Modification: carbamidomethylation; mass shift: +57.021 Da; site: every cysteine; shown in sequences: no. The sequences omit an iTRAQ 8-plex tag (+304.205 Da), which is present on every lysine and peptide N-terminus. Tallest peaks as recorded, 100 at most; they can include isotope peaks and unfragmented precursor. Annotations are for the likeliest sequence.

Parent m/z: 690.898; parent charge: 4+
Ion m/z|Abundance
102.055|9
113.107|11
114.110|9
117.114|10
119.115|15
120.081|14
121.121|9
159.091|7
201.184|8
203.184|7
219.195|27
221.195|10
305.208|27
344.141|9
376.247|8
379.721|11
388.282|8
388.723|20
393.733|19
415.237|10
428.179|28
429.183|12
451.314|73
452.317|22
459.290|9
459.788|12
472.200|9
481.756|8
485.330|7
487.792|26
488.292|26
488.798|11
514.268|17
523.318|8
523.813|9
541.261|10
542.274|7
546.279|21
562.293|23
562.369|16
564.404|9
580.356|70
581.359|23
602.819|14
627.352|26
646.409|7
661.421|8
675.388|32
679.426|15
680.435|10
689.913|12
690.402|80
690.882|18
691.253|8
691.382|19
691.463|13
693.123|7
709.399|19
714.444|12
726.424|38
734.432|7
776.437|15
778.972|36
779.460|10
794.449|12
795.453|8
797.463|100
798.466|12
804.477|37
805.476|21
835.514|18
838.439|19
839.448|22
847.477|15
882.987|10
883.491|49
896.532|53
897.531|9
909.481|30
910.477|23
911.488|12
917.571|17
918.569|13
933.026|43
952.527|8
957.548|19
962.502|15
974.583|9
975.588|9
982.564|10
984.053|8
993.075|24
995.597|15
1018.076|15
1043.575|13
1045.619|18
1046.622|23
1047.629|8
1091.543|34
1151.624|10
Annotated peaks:
514.268  y4
627.352  y5
726.424  y6
797.463  y7
896.532  y8
995.597  y9
714.444  y10²⁺
778.972  y11²⁺
835.514  y12²⁺
957.548  y14²⁺
993.075  y15²⁺
1043.575  y16²⁺
376.247  b1
675.388  b4
776.437  b5
847.477  b6
962.502  b7
1091.543  b8
883.491  b11²⁺
933.026  b12²⁺
982.564  b13²⁺
1018.076  b14²⁺
709.399  y6-NH3
984.053  y15-H2O²⁺
804.477  internal EIEK
102.055  immonium E
113.107  tag reporter
114.110  tag reporter
117.114  tag reporter
119.115  tag reporter
121.121  tag reporter
798.466  y7 iso1
805.476  internal EIEK iso1
897.531  y8 iso1
Putative peptide: AGELTADEIEKVVAVIQNPR (secure)
Share of listed intensity explained: 41% | Backbone bonds with an ion: 14 of 19 | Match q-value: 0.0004 | Observed mass: 2759.563 Da

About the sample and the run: Sample source (organism): Phaeodactylum tricornutum. Recorded for this sample: material: cells. The peptides come from proteins digested with trypsin. Instrument = LTQ Orbitrap Velos.